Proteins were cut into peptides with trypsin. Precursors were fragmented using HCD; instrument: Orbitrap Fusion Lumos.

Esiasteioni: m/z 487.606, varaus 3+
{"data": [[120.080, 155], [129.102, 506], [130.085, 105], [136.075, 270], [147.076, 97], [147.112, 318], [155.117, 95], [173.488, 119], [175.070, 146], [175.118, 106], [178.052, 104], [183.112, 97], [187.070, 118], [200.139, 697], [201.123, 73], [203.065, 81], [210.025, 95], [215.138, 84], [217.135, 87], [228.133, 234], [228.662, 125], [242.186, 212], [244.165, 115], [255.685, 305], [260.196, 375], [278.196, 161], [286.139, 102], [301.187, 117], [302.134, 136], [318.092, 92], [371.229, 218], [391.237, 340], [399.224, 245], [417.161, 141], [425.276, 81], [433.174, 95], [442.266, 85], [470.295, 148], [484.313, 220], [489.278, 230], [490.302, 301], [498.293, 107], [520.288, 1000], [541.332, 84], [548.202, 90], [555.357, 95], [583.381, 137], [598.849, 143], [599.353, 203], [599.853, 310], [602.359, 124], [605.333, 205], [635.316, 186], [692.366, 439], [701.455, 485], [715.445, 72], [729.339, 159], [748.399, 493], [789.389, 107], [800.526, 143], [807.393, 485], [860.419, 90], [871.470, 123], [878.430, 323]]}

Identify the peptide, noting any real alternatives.
LKEIVADSDVMLK
Assignment confidence: confident
Alternative assignments: none

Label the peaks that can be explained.
147.11 y1+; 260.20 y2+; 391.24 y3+; 490.30 y4+; 605.33 y5+; 692.37 y6+; 807.39 y7+; 878.43 y8+; 242.19 b2+; 371.23 b3+; 484.31 b4+; 583.38 b5+; 129.10 y1-H2O+; 130.09 y1-NH3+; 789.39 y7-H2O+; 860.42 y8-H2O+; 286.14 internal VAD; 302.13 internal SDV; 318.09 internal DSD; 399.22 internal IVAD; 417.16 internal DSDV; 433.17 internal SDVM; 470.30 internal KEIV

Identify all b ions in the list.
b2, b3, b4 and b5.

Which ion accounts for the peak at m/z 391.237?
m/z 391.237 = y3+; the last 3 residues (MLK), charge 1+.

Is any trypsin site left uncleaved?
After K2; 1 in total.